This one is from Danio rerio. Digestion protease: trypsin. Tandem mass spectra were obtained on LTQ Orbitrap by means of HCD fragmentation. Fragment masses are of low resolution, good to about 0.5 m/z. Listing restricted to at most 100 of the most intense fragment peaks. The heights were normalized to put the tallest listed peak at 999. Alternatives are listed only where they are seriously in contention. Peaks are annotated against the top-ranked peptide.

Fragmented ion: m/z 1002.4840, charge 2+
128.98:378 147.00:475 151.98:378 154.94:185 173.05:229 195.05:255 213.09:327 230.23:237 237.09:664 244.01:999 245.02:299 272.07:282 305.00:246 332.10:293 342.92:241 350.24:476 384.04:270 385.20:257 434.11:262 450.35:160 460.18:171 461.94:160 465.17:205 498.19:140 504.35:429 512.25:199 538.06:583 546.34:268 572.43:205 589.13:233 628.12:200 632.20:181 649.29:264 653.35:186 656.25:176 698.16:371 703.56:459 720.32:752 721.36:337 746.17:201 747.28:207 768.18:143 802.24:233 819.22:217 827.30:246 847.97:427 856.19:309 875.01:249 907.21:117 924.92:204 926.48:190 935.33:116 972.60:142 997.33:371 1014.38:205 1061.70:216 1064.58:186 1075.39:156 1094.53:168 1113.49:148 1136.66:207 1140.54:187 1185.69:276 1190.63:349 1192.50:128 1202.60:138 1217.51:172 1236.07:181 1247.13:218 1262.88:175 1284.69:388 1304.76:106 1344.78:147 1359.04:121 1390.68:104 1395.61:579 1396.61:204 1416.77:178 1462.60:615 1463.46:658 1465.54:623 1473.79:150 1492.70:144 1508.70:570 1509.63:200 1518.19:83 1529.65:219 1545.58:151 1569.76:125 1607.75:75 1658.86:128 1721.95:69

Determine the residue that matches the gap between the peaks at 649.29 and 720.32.
The two peaks differ by 71.03; this matches alanine (A), residue mass 71.04.

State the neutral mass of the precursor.
That works out to 2002.953 Da: (m/z − 1.00728) × 2.

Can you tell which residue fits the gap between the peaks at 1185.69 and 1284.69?
Observed 99.00, residue mass 99.07, matched to valine (V).

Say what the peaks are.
[(147.00, "y1"), (512.25, "b4"), (649.29, "b5"), (720.32, "b6"), (721.36, "b6 13C"), (1185.69, "y10"), (1284.69, "y11"), (1395.61, "b12"), (1396.61, "b12 13C"), (1492.70, "y13"), (1508.70, "b13"), (1509.63, "b13 13C"), (1721.95, "y15")]

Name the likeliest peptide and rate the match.
[Delta:H(2)C(2)]-QQTQHAVEGDC[Carbamidomethyl]DIHVLK, 0.90

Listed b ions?
b4, b5, b6, b12 and b13.